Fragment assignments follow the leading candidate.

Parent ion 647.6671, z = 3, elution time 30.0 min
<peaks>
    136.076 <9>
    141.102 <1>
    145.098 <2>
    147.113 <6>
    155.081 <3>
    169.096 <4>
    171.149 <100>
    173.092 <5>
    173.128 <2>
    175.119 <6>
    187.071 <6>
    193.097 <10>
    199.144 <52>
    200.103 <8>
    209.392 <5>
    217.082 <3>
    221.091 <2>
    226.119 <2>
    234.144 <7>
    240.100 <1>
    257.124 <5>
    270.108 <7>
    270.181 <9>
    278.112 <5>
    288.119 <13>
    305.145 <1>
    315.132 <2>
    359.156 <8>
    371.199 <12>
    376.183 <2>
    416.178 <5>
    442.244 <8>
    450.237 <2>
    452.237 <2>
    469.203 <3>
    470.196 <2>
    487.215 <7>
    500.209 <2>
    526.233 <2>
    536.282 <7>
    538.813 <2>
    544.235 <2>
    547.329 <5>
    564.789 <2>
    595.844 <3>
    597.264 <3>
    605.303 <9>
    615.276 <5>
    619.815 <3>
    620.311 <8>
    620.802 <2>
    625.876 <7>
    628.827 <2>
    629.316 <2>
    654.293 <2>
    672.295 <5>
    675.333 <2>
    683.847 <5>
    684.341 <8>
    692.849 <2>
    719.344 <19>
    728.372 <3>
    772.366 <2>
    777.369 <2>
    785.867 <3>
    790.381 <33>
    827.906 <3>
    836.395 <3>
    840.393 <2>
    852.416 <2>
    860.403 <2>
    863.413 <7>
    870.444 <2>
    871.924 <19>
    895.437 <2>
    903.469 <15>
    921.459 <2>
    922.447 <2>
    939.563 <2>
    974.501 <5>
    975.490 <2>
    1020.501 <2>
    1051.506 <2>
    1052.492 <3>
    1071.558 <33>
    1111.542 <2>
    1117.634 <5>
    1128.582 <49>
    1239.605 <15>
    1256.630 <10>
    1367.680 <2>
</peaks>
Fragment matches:
* 147.113 = y1 +K
* 234.144 = y2 +S
* 371.199 = y3 +H
* 442.244 = y4 +A
* 605.303 = y5 +Y
* 719.344 = y6 +N
* 790.381 = y7 +A
* 903.469 = y8 +L
* 452.237 = y8²⁺
* 974.501 = y9 +A
* 1071.558 = y10 +P
* 536.282 = y10²⁺
* 1128.582 = y11 +G
* 564.789 = y11²⁺
* 1256.630 = y12 +Q
* 628.827 = y12²⁺
* 692.849 = y13²⁺ +Q
* 728.372 = y14²⁺ +A
* 836.395 = y16²⁺ +TD
* 871.924 = y17²⁺ +A
* 921.459 = y18²⁺ +V
* 199.144 = b2 +VV
* 270.181 = b3 +A
* 772.366 = y7-H2O
* 1111.542 = y11-NH3
* 1239.605 = y12-NH3
* 619.815 = y12-H2O²⁺
* 620.311 = y12-NH3²⁺
* 1367.680 = y13-NH3
* 683.847 = y13-H2O²⁺
* 684.341 = y13-NH3²⁺
* 777.369 = y15-NH3²⁺
* 863.413 = y17-NH3²⁺
* 852.416 = b9-H2O
* 1020.501 = b11-H2O
* 171.149 = a2
* 141.102 = int. PA-CO
* 145.098 = int. AT-CO
* 155.081 = int. GP
* 169.096 = int. PA
* 173.092 = int. AT
* 187.071 = int. DA
* 200.103 = int. AQ
* 217.082 = int. TD
* 226.119 = int. GPA
* 257.124 = int. QQ
* 270.108 = int. ATD-H2O
* 278.112 = int. NY
* 288.119 = int. ATD
* 315.132 = int. DAQ
* 359.156 = int. ATDA
* 416.178 = int. TDAQ
* 136.076 = immonium Y
Proposed sequence: VVATDAQQGPALANYAHSK, probability 99%
Mods: none
Formula: C84H133N25O28
Calculated mass: 1939.9752 Da
Precursor error: +2.2 ppm
Matched intensity: 83%
Cleavages seen: 17 of 18
Observed mass: 1939.979 Da

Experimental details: The sample derives from Burkholderia sp. H5.7(2011). Recorded for this sample: strain: SRS-46; genome: SAMN08567954; material: cells; treatment: uranyl nitrate; dose: 1000 µM uranium; time: 1 day; medium: 4 M medium with 0.04% yeast extract. Digested with trypsin. Recorded on Q Exactive.